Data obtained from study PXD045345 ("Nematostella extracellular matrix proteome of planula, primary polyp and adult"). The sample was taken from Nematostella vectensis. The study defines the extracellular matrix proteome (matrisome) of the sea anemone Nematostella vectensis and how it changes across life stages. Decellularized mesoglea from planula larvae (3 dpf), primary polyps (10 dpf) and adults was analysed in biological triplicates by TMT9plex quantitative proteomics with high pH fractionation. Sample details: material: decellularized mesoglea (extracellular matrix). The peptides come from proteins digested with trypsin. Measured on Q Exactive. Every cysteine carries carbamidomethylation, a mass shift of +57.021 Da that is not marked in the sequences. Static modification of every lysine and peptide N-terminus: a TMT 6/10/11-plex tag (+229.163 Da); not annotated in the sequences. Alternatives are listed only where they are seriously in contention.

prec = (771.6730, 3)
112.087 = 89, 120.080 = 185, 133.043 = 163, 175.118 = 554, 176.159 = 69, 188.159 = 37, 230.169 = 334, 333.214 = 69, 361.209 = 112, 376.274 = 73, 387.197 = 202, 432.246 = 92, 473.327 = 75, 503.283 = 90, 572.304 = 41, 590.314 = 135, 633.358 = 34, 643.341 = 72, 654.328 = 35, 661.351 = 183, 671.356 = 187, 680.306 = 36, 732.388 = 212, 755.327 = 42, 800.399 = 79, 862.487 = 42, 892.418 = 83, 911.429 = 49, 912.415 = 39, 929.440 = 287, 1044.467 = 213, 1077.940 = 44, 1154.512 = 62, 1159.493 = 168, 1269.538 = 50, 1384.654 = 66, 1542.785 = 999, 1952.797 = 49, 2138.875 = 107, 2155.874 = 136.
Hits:
#1 MAASAACFDDDEEQRPDR, probability 0.99
Modified residues: only the fixed ones
Calculated mass: 2312.0000 Da
Bond coverage: 14 of 17
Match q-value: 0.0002
From protein: Uncharacterized protein (NEMVEDRAFT_v1g244285, A7SCF1)
Location: 74-91
Organism: Nematostella vectensis
Neutral mass: 2311.997 Da
Stretches of unproven order: F8-D9, Q14-R15, P16-D17
Annotation:
175.118,y1
230.169,whole tag
929.440,y7
1044.467,y8
732.388,b6
387.197,y3
671.356,y5
120.080,imm. F
661.351,b5
1159.493,y9
133.043,imm. C(cam)
590.314,b4
361.209,b1
2138.875,b17
432.246,b2
503.283,b3
112.087,imm. R-NH3
892.418,b7
800.399,y6
643.341,b5-H2O
333.214,a1
1154.512,b9
1269.538,b10
911.429,y7-H2O
1952.797,y17
572.304,b4-H2O
912.415,y7-NH3
654.328,y5-NH3
633.358,a5